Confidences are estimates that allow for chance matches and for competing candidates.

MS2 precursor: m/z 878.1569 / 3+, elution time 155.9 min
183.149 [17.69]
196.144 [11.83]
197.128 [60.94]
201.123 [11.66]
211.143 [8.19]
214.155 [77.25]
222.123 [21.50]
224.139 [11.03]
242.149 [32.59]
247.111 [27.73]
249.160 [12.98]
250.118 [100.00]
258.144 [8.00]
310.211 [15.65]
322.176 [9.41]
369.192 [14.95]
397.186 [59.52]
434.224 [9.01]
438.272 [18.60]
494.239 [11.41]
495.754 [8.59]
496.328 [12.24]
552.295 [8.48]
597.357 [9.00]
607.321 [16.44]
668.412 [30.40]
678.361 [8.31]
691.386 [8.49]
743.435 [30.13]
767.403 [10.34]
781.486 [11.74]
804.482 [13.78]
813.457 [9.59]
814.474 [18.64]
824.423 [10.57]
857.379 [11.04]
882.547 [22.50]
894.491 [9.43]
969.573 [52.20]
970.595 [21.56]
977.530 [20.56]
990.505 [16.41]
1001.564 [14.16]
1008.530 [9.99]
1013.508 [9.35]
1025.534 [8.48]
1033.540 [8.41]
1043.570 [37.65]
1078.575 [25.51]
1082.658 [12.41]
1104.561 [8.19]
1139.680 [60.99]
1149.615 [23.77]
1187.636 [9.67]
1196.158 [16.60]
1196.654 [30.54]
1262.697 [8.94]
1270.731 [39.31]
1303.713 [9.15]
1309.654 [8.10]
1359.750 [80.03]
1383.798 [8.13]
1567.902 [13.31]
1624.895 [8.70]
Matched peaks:
m/z 214.155: a2
m/z 1139.680: y11
m/z 969.573: y9
m/z 1270.731: y12
m/z 242.149: b2
m/z 1196.654: y23²⁺ M+1
m/z 668.412: y6
m/z 882.547: y8
m/z 977.530: y19²⁺
m/z 438.272: b4
m/z 1196.158: y23²⁺
m/z 310.211: int IPV
m/z 1567.902: y15
m/z 1082.658: y10
m/z 496.328: y4
m/z 781.486: y7
m/z 224.139: b2-H2O
m/z 1008.530: b9
m/z 1187.636: y23-NH3²⁺
m/z 894.491: b8
m/z 322.176: b3-NH3
m/z 1624.895: y16
m/z 1383.798: y13
m/z 258.144: int GLS
Top hit: QIPVLQTNNGPSLMGLSTIATHLVK
Conf.: near certain
Alternative assignments: n/a
Mods: none | Molecular formula: C116H198N32O35S | Theoretical neutral mass: 2631.4418 Da | Precursor error: +2.7 ppm | Matched intensity: 40% | Protein match: Eukaryotic translation elongation factor 1 epsilon-1 (Eef1e1, Q9D1M4) | Residues: 29-53 | Precursor neutral mass: 2631.449 Da

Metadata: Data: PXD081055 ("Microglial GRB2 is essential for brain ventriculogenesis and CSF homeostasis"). The sample comes from Mus musculus. Recorded for this sample: material: whole brain; genotype: microglia-specific Grb2 knockout (Cx3cr1-Cre Grb2 fl/fl); health: hydrocephalus. The sample was digested using trypsin. Mass spectrometer Q Exactive Plus, fragmentation HCD.